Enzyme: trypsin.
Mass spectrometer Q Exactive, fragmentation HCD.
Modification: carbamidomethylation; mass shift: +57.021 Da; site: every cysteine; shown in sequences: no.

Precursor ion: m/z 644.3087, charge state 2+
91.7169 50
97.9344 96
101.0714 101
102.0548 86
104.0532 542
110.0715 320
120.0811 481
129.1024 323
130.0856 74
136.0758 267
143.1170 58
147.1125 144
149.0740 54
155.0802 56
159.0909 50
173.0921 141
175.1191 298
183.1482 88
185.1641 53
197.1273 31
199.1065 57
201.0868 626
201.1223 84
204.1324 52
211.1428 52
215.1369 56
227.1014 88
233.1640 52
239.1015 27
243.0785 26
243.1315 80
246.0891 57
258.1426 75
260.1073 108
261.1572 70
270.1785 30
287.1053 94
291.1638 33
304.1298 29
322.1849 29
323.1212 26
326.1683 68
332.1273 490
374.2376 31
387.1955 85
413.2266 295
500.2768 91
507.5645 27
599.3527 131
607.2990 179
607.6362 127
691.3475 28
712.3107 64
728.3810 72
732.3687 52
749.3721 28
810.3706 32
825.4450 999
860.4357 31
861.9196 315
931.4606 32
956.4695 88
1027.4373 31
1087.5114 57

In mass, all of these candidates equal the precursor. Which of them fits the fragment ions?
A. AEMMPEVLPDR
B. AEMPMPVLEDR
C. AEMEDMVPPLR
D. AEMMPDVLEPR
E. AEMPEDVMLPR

AEMMPEVLPDR, choice A. The matched b and y ions number 11 for A, 6 for B, 5 for C, 8 for D and 5 for E.

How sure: secure, 99%
Marked peaks:
ion	m/z
E immonium	102.0548
M immonium	104.0532
a(2)	173.0921
y(1)	175.1191
internal LP-CO	183.1482
internal PE-CO	199.1065
b(2)	201.0868
internal LP	211.1428
internal PE	227.1014
a(3)	304.1298
internal PEV	326.1683
b(3)	332.1273
y(3)	387.1955
y(7)++	413.2266
y(4)	500.2768
y(5)	599.3527
y(6)	728.3810
y(7)	825.4450
y(8)	956.4695
y(9)	1087.5114